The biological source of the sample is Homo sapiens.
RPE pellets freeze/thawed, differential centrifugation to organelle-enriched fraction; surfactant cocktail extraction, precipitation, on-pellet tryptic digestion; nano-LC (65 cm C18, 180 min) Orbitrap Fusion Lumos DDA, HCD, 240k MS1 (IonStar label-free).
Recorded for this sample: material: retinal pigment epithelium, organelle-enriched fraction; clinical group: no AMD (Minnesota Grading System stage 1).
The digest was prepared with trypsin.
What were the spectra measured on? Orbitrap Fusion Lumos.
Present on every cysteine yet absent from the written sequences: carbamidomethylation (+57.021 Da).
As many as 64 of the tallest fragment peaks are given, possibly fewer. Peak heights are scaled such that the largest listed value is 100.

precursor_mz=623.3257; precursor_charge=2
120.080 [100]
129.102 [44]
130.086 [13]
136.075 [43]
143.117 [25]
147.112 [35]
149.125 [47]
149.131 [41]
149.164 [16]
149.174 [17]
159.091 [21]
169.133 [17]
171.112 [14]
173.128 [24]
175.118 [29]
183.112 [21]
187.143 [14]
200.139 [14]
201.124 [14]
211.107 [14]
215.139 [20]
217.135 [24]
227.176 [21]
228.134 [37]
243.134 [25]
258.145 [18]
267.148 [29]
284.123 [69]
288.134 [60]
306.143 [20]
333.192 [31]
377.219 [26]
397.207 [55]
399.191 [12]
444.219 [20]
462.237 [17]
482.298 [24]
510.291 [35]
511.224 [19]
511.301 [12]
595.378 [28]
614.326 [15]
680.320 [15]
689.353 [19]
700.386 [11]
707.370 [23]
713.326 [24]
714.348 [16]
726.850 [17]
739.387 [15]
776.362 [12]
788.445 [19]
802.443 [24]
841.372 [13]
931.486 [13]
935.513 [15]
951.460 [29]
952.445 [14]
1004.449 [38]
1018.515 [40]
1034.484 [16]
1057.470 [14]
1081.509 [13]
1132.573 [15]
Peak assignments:
147.112  y1 +K
333.192  y2 +W
462.237  y3 +E
689.353  y5 +NI
802.443  y6 +L
931.486  y7 +E
1018.515  y8 +S
1132.573  y9 +N
228.134  b2 +LN
129.102  y1-H2O
130.086  y1-NH3
444.219  y3-H2O
211.107  b2-NH3
200.139  a2
614.326  prec-H2O++
159.091  imm(W)
Rank 1: LNSELNIEWK
Reliability: secure
Alternative assignments: nothing close
Modified residues: none
Elemental formula: C56H88N14O18
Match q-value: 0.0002
From protein: Hepatocyte growth factor receptor (MET, P08581)
Order not fixed by the main ion series: N6-I7